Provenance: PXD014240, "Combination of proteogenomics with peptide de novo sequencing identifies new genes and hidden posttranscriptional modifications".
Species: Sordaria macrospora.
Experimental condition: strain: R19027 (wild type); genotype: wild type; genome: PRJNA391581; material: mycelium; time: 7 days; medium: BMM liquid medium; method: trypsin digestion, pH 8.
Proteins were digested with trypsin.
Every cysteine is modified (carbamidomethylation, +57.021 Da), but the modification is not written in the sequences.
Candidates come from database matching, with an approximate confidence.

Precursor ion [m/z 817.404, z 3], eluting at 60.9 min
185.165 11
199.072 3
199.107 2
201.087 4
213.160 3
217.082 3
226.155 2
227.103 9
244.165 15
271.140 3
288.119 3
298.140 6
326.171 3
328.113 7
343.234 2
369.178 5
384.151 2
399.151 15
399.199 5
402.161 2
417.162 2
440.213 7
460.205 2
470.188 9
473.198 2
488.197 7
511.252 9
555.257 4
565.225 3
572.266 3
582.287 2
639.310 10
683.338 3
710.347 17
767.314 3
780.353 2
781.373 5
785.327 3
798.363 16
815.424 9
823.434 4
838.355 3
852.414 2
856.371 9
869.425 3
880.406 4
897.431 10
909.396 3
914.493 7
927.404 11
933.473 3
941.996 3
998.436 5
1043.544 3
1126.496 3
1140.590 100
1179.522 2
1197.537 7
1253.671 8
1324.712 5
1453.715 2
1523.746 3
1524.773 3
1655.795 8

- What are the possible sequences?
  ESEAAPEAAAAQALPEVTQQDVPK
Confidence in the match: 99%
Alternatives: none close

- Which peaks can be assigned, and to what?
  199.072 b2-H2O+, 199.107 int. PE-CO, 201.087 int. EA, 217.082 b2+, 226.155 y2-H2O+, 227.103 int. PE, 244.165 y2+, 271.140 int. AAQ, 288.119 int. SEA, 298.140 int. APE, 326.171 int. PEV, 328.113 b3-H2O+, 343.234 y3+, 369.178 int. EAAP, 399.151 b4-H2O+, 417.162 b4+, 440.213 int. QDVP, 460.205 a5+, 470.188 b5-H2O+, 473.198 int. TQQD, 488.197 b5+, 511.252 int. PEAAAA, 683.338 int. PEVTQQ, 767.314 b8-H2O+, 785.327 b8+, 815.424 y7+, 838.355 b9-H2O+, 856.371 b9+, 909.396 b10-H2O+, 914.493 y8+, 927.404 b10+, 933.473 y18++, 998.436 b11+, 1043.544 y9+, 1126.496 b12+, 1140.590 y10+, 1179.522 b13-H2O+, 1197.537 b13+, 1253.671 y11+, 1324.712 y12+

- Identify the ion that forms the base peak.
  m/z 1140.590: y10+, the last 10 residues (PEVTQQDVPK), charge 1+.

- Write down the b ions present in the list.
  b2, b4, b5, b8, b9, b10, b11, b12 and b13.

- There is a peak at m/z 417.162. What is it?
  That peak, m/z 417.162, is b4+: the first 4 residues (ESEA), charge 1+.